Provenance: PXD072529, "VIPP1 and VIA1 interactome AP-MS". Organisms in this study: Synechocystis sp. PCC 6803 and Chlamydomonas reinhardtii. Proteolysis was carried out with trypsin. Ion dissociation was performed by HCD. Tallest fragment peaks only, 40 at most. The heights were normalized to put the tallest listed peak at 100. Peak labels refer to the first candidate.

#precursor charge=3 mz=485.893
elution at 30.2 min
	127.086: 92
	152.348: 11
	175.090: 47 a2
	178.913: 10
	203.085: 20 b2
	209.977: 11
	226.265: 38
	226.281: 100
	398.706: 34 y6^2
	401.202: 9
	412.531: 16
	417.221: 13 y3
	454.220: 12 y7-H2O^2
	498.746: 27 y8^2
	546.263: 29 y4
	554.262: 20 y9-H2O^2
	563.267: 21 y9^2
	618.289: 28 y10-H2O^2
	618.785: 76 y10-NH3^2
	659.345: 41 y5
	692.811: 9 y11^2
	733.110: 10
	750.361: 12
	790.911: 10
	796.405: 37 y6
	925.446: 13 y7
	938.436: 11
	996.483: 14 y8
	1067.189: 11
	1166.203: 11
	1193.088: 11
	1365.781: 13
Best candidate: AMQEAEHLENQR
Chance of being right: 0.99
Also possible: nothing close
Mods: none
Molecular formula: C58H94N20O22S
Theoretical neutral mass: 1454.6572 Da
Cleavages seen: 9 of 11
Neutral mass: 1454.657 Da
Order not fixed by the main ion series: N10-R12